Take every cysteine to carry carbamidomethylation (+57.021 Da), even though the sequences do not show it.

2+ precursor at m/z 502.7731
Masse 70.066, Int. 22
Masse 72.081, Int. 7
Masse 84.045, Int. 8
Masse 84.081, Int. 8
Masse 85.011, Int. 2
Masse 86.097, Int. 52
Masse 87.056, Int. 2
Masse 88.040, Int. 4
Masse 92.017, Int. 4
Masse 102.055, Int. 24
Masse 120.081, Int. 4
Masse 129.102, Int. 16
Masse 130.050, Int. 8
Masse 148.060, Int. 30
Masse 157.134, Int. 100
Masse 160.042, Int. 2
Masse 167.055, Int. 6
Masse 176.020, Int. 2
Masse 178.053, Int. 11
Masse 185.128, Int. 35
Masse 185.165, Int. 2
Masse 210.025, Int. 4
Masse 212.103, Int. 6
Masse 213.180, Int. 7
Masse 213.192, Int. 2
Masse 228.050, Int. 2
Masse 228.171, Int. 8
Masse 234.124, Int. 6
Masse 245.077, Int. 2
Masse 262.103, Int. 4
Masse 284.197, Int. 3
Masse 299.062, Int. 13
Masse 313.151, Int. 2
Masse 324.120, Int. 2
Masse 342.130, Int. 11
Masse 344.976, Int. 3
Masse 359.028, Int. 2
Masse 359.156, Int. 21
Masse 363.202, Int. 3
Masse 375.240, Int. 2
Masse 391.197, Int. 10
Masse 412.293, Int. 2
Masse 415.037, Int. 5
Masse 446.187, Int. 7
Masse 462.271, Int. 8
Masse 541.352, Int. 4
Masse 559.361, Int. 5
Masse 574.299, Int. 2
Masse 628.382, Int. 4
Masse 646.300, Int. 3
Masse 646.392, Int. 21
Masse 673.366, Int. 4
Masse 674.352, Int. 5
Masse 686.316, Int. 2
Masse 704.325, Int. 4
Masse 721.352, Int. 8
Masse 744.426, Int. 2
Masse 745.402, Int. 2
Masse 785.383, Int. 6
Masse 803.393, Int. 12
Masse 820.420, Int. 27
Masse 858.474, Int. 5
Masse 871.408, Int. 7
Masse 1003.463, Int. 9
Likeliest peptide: AIVKFSPNE
Assignment confidence: 99%
Close rivals: none found
Molecular formula: C46H73N11O14 | Monoisotopic mass: 1003.5338 Da | Precursor mass error: -2.2 ppm | Intensity explained: 75% | Protein: Glutamyl endopeptidase (sspA, P0C1U8) | Organism: Staphylococcus aureus | Observed mass: 1003.532 Da | Order taken from the database: A1-I2
Marked peaks: 148.060 (y1+), 262.103 (y2+), 359.156 (y3+), 446.187 (y4+), 721.352 (y6+), 820.420 (y7+), 185.128 (b2+), 284.197 (b3+), 412.293 (b4+), 559.361 (b5+), 646.392 (b6+), 130.050 (y1-H2O+), 245.077 (y2-NH3+), 342.130 (y3-NH3+), 704.325 (y6-NH3+), 803.393 (y7-NH3+), 541.352 (b5-H2O+), 628.382 (b6-H2O+), 157.134 (a2+), 212.103 (internal PN), 228.171 (internal VK), 363.202 (internal KFS), 375.240 (internal VKF), 462.271 (internal VKFS), 70.066 (immonium P), 72.081 (immonium V), 84.045 (immonium E-H2O), 84.081 (immonium K-NH3), 86.097 (immonium L/I), 87.056 (immonium N), 102.055 (immonium E), 120.081 (immonium F)

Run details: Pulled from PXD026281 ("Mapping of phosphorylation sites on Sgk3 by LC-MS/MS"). This sample is of Homo sapiens origin. Enzyme: Glu-C. MS instrument: Q Exactive. Where isotope peaks gave a fragment's charge, it was converted to its singly charged m/z.